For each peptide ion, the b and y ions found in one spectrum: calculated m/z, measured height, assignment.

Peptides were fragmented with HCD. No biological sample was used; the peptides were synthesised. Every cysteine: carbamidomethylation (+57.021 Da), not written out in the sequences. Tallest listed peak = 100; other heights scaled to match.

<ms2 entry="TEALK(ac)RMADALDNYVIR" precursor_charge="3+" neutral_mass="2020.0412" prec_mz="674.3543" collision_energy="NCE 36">
<MZ>175.119 231.098 288.203 302.135 371.216 387.271 529.769 550.335 664.378 718.869 741.425 779.405 803.922 860.464 872.466 892.489 895.983 960.504 963.526 1058.530 1078.553 1129.567 1149.590 1280.630</MZ>
<rel>22 43 6 14 5 10 2 10 43 8 2 42 25 22 2 14 100 15 26 15 15 9 8 7</rel>
<ann>"y(1)" "b(2)" "y(2)" "b(3)" "b(6)^2" "y(3)" "b(9)^2" "y(4)" "y(5)" "y(12)^2" "b(6)" "y(6)" "y(13)^2" "y(14)^2" "b(7)" "y(7)" "y(15)^2" "y(16)^2" "y(8)" "b(9)" "y(9)" "b(10)" "y(10)" "y(11)"</ann>
</ms2>

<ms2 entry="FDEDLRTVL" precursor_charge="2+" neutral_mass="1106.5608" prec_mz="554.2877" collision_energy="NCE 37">
<MZ>132.102 231.170 263.103 388.682 392.145 488.319 507.172 601.403 716.430 776.357 845.473 877.405 960.500</MZ>
<rel>12 3 33 3 2 22 3 100 34 8 53 8 62</rel>
<ann>"y(1)" "y(2)" "b(2)" "b(6)^2" "b(3)" "y(4)" "b(4)" "y(5)" "y(6)" "b(6)" "y(7)" "b(7)" "y(8)"</ann>
</ms2>

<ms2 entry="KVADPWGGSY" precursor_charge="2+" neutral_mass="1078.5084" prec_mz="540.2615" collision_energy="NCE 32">
<MZ>182.081 228.171 256.147 269.113 299.208 326.135 349.187 377.698 383.156 406.208 414.235 449.725 511.287 569.235 666.288 697.367 754.388 781.315 811.410 898.442</MZ>
<rel>100 5 12 47 11 4 3 4 3 4 48 2 6 5 23 22 13 3 27 26</rel>
<ann>"y(1)" "b(2)" "b(5)^2" "y(2)" "b(3)" "y(3)" "b(6)^2" "b(7)^2" "y(4)" "b(8)^2" "b(4)" "b(9)^2" "b(5)" "y(5)" "y(6)" "b(6)" "b(7)" "y(7)" "b(8)" "b(9)"</ann>
</ms2>

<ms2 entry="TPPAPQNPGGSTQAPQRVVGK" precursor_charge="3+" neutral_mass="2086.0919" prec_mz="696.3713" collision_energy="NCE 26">
<MZ>199.108 204.134 296.160 367.198 392.245 691.381 706.352 748.402 783.484 843.421 854.521 860.958 892.956 896.477 942.490 945.003 1381.755</MZ>
<rel>21 3 4 12 3 8 2 4 7 2 2 54 1 9 2 100 2</rel>
<ann>"b(2)" "y(2)" "b(3)" "b(4)" "y(7)^2" "y(14)^2" "b(7)" "y(15)^2" "y(7)" "b(17)^2" "y(8)" "y(17)^2" "b(18)^2" "y(18)^2" "b(19)^2" "y(19)^2" "y(14)"</ann>
</ms2>

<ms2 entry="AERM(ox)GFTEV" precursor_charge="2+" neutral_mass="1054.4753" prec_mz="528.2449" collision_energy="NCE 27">
<MZ>118.086 201.087 247.129 348.177 354.660 357.188 405.184 469.705 495.245 504.223 561.245 699.302 708.313 809.361 855.403 938.404</MZ>
<rel>33 12 16 15 5 8 35 54 3 7 8 1 79 100 12 86</rel>
<ann>"y(1)" "b(2)" "y(2)" "y(3)" "b(6)^2" "b(3)" "b(7)^2" "b(8)^2" "y(4)" "b(4)" "b(5)" "y(6)" "b(6)" "b(7)" "y(7)" "b(8)"</ann>
</ms2>

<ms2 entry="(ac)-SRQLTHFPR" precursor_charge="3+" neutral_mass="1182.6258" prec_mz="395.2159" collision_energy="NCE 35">
<MZ>175.119 272.172 278.653 286.151 314.674 329.177 383.204 385.719 414.210 419.240 527.294 556.299 628.341 657.347 765.400</MZ>
<rel>95 95 36 49 5 5 10 3 94 100 39 64 45 13 9</rel>
<ann>"y(1)" "y(2)" "y(4)^2" "b(2)" "b(5)^2" "y(5)^2" "b(6)^2" "y(6)^2" "b(3)" "y(3)" "b(4)" "y(4)" "b(5)" "y(5)" "b(6)"</ann>
</ms2>

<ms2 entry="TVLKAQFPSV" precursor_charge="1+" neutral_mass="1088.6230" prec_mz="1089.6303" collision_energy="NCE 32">
<MZ>201.123 302.171 314.207 442.302 449.239 513.340 641.398 776.430 788.466 885.519 889.514</MZ>
<rel>67 60 35 27 27 96 81 25 100 7 16</rel>
<ann>"b(2)" "y(3)" "b(3)" "b(4)" "y(4)" "b(5)" "b(6)" "y(7)" "b(7)" "b(8)" "y(8)"</ann>
</ms2>

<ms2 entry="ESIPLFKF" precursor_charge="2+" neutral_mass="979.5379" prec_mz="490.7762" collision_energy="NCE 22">
<MZ>166.086 217.082 294.181 326.197 330.166 382.739 441.250 554.334 651.386 687.371 764.471 815.466</MZ>
<rel>11 8 13 71 5 5 10 7 100 1 5 2</rel>
<ann>"y(1)" "b(2)" "y(2)" "y(5)^2" "b(3)" "y(6)^2" "y(3)" "y(4)" "y(5)" "b(6)" "y(6)" "b(7)"</ann>
</ms2>

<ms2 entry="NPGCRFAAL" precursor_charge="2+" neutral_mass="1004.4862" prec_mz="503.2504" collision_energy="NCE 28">
<MZ>132.102 203.139 212.103 397.703 402.185 437.703 446.229 577.346 732.325 737.376 794.398 803.362 874.399</MZ>
<rel>49 30 14 4 11 12 100 4 4 21 42 15 9</rel>
<ann>"y(1)" "y(2)" "b(2)" "y(7)^2" "b(7)^2" "b(8)^2" "y(8)^2" "y(5)" "b(6)" "y(6)" "y(7)" "b(7)" "b(8)"</ann>
</ms2>

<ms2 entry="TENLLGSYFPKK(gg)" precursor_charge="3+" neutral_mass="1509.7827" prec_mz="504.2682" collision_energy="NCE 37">
<MZ>231.098 261.156 345.140 389.251 458.225 486.303 527.290 571.309 633.372 715.362 796.435 883.467 940.489 1053.573</MZ>
<rel>39 21 32 19 10 100 1 2 19 1 3 9 10 4</rel>
<ann>"b(2)" "y(1)" "b(3)" "y(2)" "b(4)" "y(3)" "y(8)^2" "b(5)" "y(4)" "b(7)" "y(5)" "y(6)" "y(7)" "y(8)"</ann>
</ms2>

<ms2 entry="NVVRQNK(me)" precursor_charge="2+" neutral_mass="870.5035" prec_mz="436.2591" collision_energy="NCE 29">
<MZ>161.128 214.119 275.171 329.703 379.238 469.288 559.331 658.399 711.390</MZ>
<rel>71 61 11 13 50 11 15 100 62</rel>
<ann>"y(1)" "b(2)" "y(2)" "y(5)^2" "y(6)^2" "b(4)" "y(4)" "y(5)" "b(6)"</ann>
</ms2>

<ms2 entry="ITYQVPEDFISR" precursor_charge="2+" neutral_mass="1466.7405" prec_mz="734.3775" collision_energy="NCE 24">
<MZ>215.139 262.151 378.202 432.217 481.751 506.261 522.303 545.780 605.329 627.312 637.330 677.836 766.373 863.426 962.494 1090.553 1253.616</MZ>
<rel>6 1 1 2 1 13 2 1 16 7 1 1 1 100 18 7 5</rel>
<ann>"b(2)" "y(2)" "b(3)" "y(7)^2" "y(8)^2" "b(4)" "y(4)" "y(9)^2" "b(5)" "y(10)^2" "y(5)" "y(11)^2" "y(6)" "y(7)" "y(8)" "y(9)" "y(10)"</ann>
</ms2>

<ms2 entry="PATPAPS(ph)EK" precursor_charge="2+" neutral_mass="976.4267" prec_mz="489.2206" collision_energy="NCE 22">
<MZ>147.113 169.097 270.145 276.155 354.652 405.176 438.235 443.154 540.207 611.244 708.296 809.344 880.381</MZ>
<rel>3 52 100 5 3 13 17 1 15 2 97 42 12</rel>
<ann>"y(1)" "b(2)" "b(3)" "y(2)" "y(6)^2" "y(7)^2" "b(5)" "y(3)" "y(4)" "y(5)" "y(6)" "y(7)" "y(8)"</ann>
</ms2>